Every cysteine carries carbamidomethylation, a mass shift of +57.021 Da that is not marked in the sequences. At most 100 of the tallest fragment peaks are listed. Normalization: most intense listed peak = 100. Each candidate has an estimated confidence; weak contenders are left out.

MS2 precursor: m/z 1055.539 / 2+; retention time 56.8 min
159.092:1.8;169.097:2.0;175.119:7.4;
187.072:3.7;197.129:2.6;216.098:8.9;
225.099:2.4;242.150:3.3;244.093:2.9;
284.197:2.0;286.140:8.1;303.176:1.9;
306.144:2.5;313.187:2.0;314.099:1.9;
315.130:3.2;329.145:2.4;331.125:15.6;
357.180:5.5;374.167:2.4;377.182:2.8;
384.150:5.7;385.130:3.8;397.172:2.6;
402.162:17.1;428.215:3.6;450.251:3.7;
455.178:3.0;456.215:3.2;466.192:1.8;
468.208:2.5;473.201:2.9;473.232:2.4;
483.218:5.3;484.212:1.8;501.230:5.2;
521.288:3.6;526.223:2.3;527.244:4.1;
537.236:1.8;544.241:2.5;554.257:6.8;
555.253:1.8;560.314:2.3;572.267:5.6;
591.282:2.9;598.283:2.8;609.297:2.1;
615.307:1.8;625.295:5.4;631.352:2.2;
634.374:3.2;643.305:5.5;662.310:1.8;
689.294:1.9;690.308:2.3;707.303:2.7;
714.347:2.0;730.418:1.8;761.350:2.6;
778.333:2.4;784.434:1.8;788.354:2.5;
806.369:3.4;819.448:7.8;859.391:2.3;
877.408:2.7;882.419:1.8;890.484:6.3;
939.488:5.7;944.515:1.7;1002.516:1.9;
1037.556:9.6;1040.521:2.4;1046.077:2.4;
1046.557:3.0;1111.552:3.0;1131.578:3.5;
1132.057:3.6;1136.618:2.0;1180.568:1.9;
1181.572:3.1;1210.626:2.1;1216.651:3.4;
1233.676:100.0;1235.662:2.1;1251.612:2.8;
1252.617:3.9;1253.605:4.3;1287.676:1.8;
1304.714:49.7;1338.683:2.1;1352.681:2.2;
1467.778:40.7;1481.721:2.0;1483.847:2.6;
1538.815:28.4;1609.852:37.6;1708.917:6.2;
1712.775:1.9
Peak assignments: y1+ (175.119) | y2+ (303.176) | y3+ (450.251) | y4+ (521.288) | y5+ (634.374) | y7+ (819.448) | y8+ (890.484) | y9+ (1037.556) | y10+ (1136.618) | y11+ (1233.676) | y12+ (1304.714) | y13+ (1467.778) | y14+ (1538.815) | y15+ (1609.852) | y16+ (1708.917) | b2+ (216.098) | b3+ (331.125) | b4+ (402.162) | b5+ (501.230) | b6+ (572.267) | b7+ (643.305) | b8+ (806.369) | b9+ (877.408) | y11-NH3+ (1216.651) | y12-NH3+ (1287.676) | y18-NH3++ (939.488) | b3-NH3+ (314.099) | b4-H2O+ (384.150) | b5-H2O+ (483.218) | b6-H2O+ (554.257) | b7-H2O+ (625.295) | b8-H2O+ (788.354) | b9-H2O+ (859.391) | a4+ (374.167) | a7+ (615.307) | internal AP (169.097) | internal DA (187.072) | internal PV (197.129) | internal QL (242.150) | internal QD (244.093) | internal DAV (286.140) | internal AAY (306.144) | internal QLA (313.187) | internal QDA (315.130) | internal DAVA (357.180) | internal AAYA (377.182)
Likeliest peptide: SQDAVAAYAPVFAGQLAFQR
Chance of being right: 0.99
Bonds covered: 17 of 19; Protein: Luciferase-family oxidoreductase (FRAAL4266, Q0RHW5); Measured neutral mass: 2109.063 Da; Order taken from the database: S1-Q2, G14-Q15

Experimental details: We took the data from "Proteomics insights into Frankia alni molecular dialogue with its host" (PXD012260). This sample is of Frankia alni ACN14a origin. Proteomic profiling of the nitrogen-fixing actinobacterium Frankia alni ACN14a to define proteins involved in its molecular dialogue with its actinorhizal plant host. Proteins briefly run into SDS-PAGE, excised as a single band, trypsin-digested; peptides analysed by nanoLC-MS/MS on a Q Exactive HF. Cleavage enzyme: trypsin.